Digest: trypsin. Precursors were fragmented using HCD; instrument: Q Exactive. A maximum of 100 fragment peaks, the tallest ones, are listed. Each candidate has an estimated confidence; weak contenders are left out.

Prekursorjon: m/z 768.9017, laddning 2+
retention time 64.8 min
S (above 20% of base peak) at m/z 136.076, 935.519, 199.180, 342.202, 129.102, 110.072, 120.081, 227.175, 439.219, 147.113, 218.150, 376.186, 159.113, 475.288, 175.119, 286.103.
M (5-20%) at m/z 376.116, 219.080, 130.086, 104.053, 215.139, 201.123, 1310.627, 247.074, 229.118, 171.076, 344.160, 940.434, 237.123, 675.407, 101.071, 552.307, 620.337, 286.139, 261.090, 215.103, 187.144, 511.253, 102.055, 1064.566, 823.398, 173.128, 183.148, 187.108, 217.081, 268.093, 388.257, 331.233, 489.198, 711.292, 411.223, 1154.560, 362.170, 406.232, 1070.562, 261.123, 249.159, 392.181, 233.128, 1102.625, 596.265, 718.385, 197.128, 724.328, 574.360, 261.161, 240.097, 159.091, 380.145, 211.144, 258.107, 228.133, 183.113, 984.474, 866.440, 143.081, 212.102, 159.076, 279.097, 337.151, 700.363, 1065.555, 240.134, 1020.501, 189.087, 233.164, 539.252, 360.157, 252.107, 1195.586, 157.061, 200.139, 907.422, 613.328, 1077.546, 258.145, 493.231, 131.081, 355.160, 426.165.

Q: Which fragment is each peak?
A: 102.055 [imm E], 104.053 [imm M], 129.102 [y1-H2O], 130.086 [y1-NH3], 136.076 [imm Y], 147.113 [y1], 199.180 [a2], 200.139 [y2-H2O], 201.123 [y2-NH3], 218.150 [y2], 227.175 [b2], 240.134 [internal SGL-H2O], 258.145 [internal SGL], 331.233 [y3], 342.202 [b3], 344.160 [internal PYT-H2O], 360.157 [internal LDM], 362.170 [internal PYT], 376.116 [internal DME], 388.257 [y4], 411.223 [y8-NH3^2], 475.288 [y5], 489.198 [internal LDME], 574.360 [y6], 675.407 [y7], 935.519 [y9], 1064.566 [y10], 1310.627 [y12]

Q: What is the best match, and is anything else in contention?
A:
1. ILDMEPYTVSGLAK (99%)

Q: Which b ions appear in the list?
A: b2 and b3.